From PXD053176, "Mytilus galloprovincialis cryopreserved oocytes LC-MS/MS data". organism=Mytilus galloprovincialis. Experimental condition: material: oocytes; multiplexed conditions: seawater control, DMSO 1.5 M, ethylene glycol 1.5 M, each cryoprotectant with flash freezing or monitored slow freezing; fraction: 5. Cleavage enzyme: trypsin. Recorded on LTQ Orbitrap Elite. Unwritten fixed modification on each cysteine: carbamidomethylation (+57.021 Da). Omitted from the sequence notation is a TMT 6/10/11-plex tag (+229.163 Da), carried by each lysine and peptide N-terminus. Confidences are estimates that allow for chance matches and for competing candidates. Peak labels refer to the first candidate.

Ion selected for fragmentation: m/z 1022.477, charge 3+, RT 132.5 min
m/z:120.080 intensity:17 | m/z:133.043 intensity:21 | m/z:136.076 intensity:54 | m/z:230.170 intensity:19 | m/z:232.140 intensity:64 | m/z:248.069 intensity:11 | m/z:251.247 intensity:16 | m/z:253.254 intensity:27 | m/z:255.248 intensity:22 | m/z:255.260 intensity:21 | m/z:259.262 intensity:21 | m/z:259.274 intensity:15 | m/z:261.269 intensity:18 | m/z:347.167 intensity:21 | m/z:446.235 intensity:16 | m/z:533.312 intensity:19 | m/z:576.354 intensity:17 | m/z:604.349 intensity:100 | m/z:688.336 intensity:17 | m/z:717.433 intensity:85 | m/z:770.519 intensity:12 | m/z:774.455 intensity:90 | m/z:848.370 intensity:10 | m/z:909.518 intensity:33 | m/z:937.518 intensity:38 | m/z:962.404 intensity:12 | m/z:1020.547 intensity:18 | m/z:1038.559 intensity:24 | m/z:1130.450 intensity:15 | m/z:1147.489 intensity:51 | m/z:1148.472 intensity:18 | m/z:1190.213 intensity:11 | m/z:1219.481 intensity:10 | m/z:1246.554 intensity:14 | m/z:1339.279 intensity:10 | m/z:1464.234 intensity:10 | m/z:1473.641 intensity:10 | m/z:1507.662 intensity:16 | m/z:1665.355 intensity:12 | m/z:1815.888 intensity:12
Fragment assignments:
F immonium 120.080
C(cam) immonium 133.043
Y immonium 136.076
cleaved tag 230.170
y2 232.140
int(CS) 248.069
y3 347.167
y4 446.235
b3 533.312
a4 576.354
b4 604.349
y6 688.336
b5 717.433
b6 774.455
y7 848.370
a7 909.518
b7 937.518
y8 962.404
b8-H2O 1020.547
b8 1038.559
y10 1147.489
y11 1246.554
y14 1507.662
Top hit: TTTAIGYTCSCLGGFVGQNCNQVDGR - 99%
Modified residues: only the fixed ones
Elemental formula: C123[13C]4H202N37[15N]O44S3
Theoretical neutral mass: 3064.4004 Da
Cleavages seen: 15 of 25
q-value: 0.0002
Neutral mass: 3064.409 Da
Order taken from the database: T1-T3, C9-L12, G13-F15, G17-Q18, N21-Q22, G25-R26